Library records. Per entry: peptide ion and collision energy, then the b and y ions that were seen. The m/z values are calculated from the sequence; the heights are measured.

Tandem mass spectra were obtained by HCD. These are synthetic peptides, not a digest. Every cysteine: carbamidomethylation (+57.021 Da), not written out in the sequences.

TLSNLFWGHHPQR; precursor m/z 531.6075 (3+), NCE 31
• 175.1190 8 y1+
• 200.6188 1 y3++
• 215.1390 24 b2+
• 269.1483 3 y4++
• 302.1711 3 b3+
• 303.1775 2 y2+
• 337.6777 4 y5++
• 366.1884 6 y6++
• 400.2303 47 y3+
• 416.2140 1 b4+
• 459.2281 16 y7++
• 529.2980 1 b5+
• 532.7623 28 y8++
• 537.2892 25 y4+
• 589.3043 16 y9++
• 646.3258 13 y10++
• 674.3481 8 y5+
• 689.8418 100 y11++
• 709.8518 1 b12++
• 731.3696 28 y6+
• 746.3839 5 y12++
• 917.4489 22 y7+
• 1064.5173 11 y8+
• 1177.6013 2 y9+

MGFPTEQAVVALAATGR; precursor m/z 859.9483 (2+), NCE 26
• 189.0692 5 b2+
• 232.1404 6 y2+
• 333.1881 6 y3+
• 336.1376 8 b3+
• 404.2252 10 y4+
• 475.2623 16 y5+
• 588.3464 13 y6+
• 659.3835 32 y7+
• 663.2807 6 b6+
• 692.3832 100 y14++
• 758.4519 42 y8+
• 765.9174 17 y15++
• 791.3392 6 b7+
• 857.5203 32 y9+
• 862.3763 5 b8+
• 928.5574 27 y10+
• 961.4448 8 b9+
• 1056.6160 21 y11+
• 1185.6586 14 y12+
• 1286.7063 10 y13+
• 1383.7590 18 y14+

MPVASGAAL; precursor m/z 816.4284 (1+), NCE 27
• 328.1689 74 b3+
• 399.2061 88 b4+
• 486.2381 39 b5+
• 489.2667 25 y6+
• 543.2595 26 b6+
• 614.2966 93 b7+
• 685.3338 100 b8+

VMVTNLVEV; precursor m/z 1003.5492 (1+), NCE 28
• 231.1162 23 b2+
• 330.1846 13 b3+
• 431.2323 14 b4+
• 545.2752 16 b5+
• 658.3593 100 b6+
• 757.4277 23 b7+
• 886.4703 8 b8+

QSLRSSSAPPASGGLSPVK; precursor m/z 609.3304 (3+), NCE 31
• 147.1128 11 y1+
• 343.2340 7 y3+
• 373.6932 4 b7++
• 409.2118 5 b8++
• 430.2660 4 y4+
• 456.7611 18 y10++
• 457.7382 13 b9++
• 505.2875 100 y11++
• 541.7831 2 b11++
• 585.2991 4 b12++
• 657.3930 11 y7+
• 744.4250 20 y8+
• 746.3792 7 b7+
• 815.4622 14 y9+
• 817.4163 80 b8+
• 912.5149 50 y10+
• 914.4690 2 b9+
• 1009.5677 10 y11+

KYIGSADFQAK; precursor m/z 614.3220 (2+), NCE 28
• 147.1128 34 y1+
• 218.1499 18 y2+
• 292.1656 28 b2+
• 405.2496 23 b3+
• 493.2769 25 y4+
• 608.3038 45 y5+
• 620.3402 17 b6+
• 679.3409 15 y6+
• 735.3672 24 b7+
• 766.3730 21 y7+
• 823.3945 94 y8+
• 936.4785 100 y9+
• 1081.5312 15 b10+
• 1099.5419 58 y10+

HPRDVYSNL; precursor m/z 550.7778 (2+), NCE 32
• 132.1019 11 y1+
• 235.1190 10 b2+
• 246.1448 15 y2+
• 253.6271 13 b4++
• 303.1613 9 b5++
• 333.1768 4 y3+
• 384.6930 21 b6++
• 391.2201 2 b3+
• 428.2090 32 b7++
• 485.2305 38 b8++
• 506.2470 12 b4+
• 605.3154 21 b5+
• 768.3787 33 b6+
• 855.4108 23 b7+
• 866.4366 6 y7+
• 963.4894 100 y8+
• 969.4537 30 b8+

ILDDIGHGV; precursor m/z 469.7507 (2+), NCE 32
• 118.0863 1 y1+
• 175.1077 2 y2+
• 227.1754 30 b2+
• 312.1666 69 y3+
• 342.2024 4 b3+
• 369.1881 50 y4+
• 413.2087 1 y8++
• 457.2293 3 b4+
• 482.2722 40 y5+
• 597.2991 23 y6+
• 712.3260 100 y7+
• 825.4101 50 y8+

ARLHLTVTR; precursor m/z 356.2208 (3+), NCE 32
• 175.1190 49 y1+
• 228.1455 20 b2+
• 239.6479 14 b4++
• 276.1666 19 y2+
• 296.1899 3 b5++
• 341.2296 6 b3+
• 346.7137 4 b6++
• 363.7165 2 y6++
• 375.2350 33 y3+
• 476.2827 91 y4+
• 478.2885 100 b4+
• 589.3668 20 y5+
• 591.3726 2 b5+

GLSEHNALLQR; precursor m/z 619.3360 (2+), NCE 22
• 171.1128 10 b2+
• 175.1190 17 y1+
• 258.1448 5 b3+
• 303.1775 12 y2+
• 387.1874 5 b4+
• 416.2616 20 y3+
• 426.2459 49 y7++
• 490.7672 17 y8++
• 524.2463 25 b5+
• 529.3456 17 y4+
• 532.2802 2 b10++
• 534.2833 100 y9++
• 590.8253 9 y10++
• 600.3828 22 y5+
• 638.2892 15 b6+
• 709.3264 13 b7+
• 714.4257 46 y6+
• 822.4105 13 b8+
• 851.4846 28 y7+
• 935.4945 10 b9+
• 980.5272 7 y8+
• 1063.5531 10 b10+
• 1067.5592 10 y9+